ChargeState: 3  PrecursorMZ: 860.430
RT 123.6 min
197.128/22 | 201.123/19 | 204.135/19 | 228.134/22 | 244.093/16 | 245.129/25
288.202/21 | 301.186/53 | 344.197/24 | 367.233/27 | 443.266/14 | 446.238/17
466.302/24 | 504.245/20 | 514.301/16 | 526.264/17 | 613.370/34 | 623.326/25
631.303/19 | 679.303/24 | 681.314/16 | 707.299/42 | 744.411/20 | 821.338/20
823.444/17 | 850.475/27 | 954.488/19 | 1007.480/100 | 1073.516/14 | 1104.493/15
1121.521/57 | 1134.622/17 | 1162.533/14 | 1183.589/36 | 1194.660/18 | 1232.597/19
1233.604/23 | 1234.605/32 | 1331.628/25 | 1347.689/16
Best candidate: FPVVAVMSTGNELLNPEDDLHPGK
Probability: 0.98
Other possibilities: -
PTMs: none
Chemical formula: C114H179N29O37S
Monoisotopic mass: 2578.2737 Da
Share of listed intensity explained: 64%
Bonds covered: 12 of 23
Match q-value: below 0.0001
Precursor neutral mass: 2578.268 Da
Fragment assignments: 1007.480 (y9), 1121.521 (y10), 301.186 (y3), 707.299 (int. PEDDLH), 613.370 (b6), 1234.605 (y11), 367.233 (int. PVVA), 245.129 (b2), 466.302 (int. PVVAV), 344.197 (b3), 1233.604 (b12 isotope), 197.128 (int. PV), 228.134 (int. LN), 744.411 (b7), 504.245 (y9^2+), 204.135 (y2), 1232.597 (b12), 514.301 (b5), 244.093 (int. NE), 1347.689 (y12), 1104.493 (y10-17), 443.266 (b4)

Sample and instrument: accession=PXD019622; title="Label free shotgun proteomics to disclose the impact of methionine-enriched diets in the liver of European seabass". Species of origin: Dicentrarchus labrax. The protease here was trypsin. Note that the instrument was Q Exactive.